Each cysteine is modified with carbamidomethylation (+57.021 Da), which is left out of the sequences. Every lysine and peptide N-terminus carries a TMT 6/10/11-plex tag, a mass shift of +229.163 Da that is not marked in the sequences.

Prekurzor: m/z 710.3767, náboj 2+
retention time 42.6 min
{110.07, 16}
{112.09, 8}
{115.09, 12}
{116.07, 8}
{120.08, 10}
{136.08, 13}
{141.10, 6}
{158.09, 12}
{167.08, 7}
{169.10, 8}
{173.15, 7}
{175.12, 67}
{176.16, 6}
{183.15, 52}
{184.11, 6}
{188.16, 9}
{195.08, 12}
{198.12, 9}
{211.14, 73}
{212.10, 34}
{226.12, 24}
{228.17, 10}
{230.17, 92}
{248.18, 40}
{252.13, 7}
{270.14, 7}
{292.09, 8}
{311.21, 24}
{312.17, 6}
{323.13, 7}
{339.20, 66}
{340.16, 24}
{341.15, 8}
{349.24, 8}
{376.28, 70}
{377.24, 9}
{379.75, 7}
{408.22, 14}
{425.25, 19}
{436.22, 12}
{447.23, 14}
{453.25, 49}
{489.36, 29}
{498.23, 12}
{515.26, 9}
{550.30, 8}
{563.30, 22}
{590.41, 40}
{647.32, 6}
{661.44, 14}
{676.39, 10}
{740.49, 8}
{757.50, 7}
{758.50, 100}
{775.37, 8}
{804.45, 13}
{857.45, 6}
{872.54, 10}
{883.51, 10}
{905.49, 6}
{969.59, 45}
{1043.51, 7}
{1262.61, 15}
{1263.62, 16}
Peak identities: 230.17 whole tag, 175.12 y(1), 563.30 b(3), 804.45 b(5), 158.09 y(1)-NH3, 498.23 y(4)-NH3, 676.39 b(4), 120.08 F immonium, 515.26 y(4), 377.24 b(1), 112.09 R-NH3 immonium, 349.24 a(1), 1043.51 y(9), 905.49 b(6), 857.45 y(7)
Proposed peptide: FGELQTPQDR
Probability: 90%
Modifications: only the fixed ones; Elemental formula: C59[13C]4H99N16[15N]O20; Calculated monoisotopic mass: 1418.7357 Da; Matched intensity: 22%; Backbone bonds with an ion: 6 of 9; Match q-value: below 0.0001; Taxon: Synechococcus elongatus; Neutral mass: 1418.739 Da; Residues whose order the peaks leave open: G2-E3, P7-D9

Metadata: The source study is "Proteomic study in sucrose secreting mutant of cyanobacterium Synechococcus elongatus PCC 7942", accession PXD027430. The specimen is from Synechococcus elongatus PCC 7942 = FACHB-805. Sample details: strain: PCC 7942. Enzyme used for proteolysis: trypsin. Instrument for these spectra: Q Exactive HF.